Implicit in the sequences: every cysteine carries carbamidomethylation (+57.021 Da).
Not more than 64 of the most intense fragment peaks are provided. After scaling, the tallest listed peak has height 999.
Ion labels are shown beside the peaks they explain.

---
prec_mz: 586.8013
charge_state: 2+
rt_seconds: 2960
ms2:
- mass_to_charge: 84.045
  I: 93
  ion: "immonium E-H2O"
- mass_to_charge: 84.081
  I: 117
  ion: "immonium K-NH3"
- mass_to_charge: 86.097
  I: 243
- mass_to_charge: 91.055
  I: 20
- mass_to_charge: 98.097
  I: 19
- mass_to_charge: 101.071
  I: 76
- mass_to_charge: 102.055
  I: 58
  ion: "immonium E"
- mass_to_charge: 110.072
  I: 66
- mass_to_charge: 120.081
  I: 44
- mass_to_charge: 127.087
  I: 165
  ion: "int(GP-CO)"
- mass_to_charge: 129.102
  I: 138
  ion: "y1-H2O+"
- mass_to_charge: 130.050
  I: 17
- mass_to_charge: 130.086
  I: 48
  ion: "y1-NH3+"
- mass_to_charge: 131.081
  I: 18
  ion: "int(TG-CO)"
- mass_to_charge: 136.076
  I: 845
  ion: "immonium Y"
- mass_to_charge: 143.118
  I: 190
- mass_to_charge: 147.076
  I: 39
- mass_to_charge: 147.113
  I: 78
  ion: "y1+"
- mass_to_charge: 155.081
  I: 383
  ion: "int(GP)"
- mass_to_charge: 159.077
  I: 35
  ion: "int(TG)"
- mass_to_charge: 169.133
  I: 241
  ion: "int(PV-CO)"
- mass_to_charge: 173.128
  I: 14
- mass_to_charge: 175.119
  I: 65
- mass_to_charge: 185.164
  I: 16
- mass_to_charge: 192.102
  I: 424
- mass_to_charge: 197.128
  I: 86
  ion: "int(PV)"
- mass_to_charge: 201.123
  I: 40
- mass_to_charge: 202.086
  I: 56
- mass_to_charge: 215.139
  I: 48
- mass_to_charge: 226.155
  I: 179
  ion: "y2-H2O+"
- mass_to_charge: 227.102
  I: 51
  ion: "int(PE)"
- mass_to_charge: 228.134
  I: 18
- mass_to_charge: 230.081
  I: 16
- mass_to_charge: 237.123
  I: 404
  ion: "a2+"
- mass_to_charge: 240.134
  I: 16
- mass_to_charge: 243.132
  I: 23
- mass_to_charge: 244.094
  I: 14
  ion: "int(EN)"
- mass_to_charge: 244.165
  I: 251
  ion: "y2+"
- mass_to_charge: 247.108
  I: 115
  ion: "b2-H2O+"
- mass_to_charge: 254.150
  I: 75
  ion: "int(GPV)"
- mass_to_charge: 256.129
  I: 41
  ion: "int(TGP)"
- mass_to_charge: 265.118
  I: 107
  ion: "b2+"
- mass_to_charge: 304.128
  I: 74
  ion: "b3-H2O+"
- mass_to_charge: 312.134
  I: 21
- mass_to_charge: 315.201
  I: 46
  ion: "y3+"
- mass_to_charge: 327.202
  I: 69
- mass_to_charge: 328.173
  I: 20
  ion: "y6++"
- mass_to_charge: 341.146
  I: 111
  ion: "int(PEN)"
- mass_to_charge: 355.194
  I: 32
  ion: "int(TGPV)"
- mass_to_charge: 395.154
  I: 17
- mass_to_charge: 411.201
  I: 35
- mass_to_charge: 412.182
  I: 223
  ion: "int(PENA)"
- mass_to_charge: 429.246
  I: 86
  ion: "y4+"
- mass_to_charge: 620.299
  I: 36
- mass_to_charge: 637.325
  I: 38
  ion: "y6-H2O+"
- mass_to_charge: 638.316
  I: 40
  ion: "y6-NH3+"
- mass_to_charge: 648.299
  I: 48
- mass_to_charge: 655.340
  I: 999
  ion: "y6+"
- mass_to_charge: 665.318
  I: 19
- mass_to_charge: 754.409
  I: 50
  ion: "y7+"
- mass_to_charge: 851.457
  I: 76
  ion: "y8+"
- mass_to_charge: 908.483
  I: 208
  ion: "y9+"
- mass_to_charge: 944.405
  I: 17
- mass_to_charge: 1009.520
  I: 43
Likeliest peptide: YTGPVPENAPK (secure)
Modifications: none | Calculated monoisotopic mass: 1171.5873 Da | Precursor mass error: +0.6 ppm | Intensity explained: 76% | Bond coverage: 8 of 10 | Order taken from the database: Y1-T2, P6-E7

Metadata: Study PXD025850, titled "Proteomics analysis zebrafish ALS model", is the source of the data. Organism: Danio rerio. Sample conditions: material: whole larvae; time: 6 days post fertilization. The digesting enzyme was trypsin. MS/MS acquired on Q Exactive.